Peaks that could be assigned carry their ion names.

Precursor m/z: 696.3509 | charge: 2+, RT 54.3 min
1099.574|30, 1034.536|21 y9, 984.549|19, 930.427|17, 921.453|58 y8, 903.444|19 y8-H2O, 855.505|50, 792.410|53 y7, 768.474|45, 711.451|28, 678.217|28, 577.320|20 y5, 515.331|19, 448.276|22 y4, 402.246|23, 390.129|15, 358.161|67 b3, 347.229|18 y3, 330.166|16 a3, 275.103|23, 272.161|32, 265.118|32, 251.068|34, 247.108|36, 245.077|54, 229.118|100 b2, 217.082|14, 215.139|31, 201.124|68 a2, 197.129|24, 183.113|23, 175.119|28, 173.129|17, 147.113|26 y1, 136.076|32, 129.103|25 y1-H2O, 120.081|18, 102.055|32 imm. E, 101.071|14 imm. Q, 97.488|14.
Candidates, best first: {"LDQ[Deamidated]IESQETSLK": "confident"}
Modifications: deamidation on Q3
Calculated mass: 1390.6828 Da
Precursor error: +3.2 ppm
Intensity explained: 45%
Neutral mass: 1390.687 Da

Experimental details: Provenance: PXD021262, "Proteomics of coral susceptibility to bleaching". The sample: organism: Montipora capitata; material: coral tissue and skeletal matrix. Proteins were proteolysed with trypsin. The peptide ions were fragmented by HCD; the mass spectrometer was Q Exactive.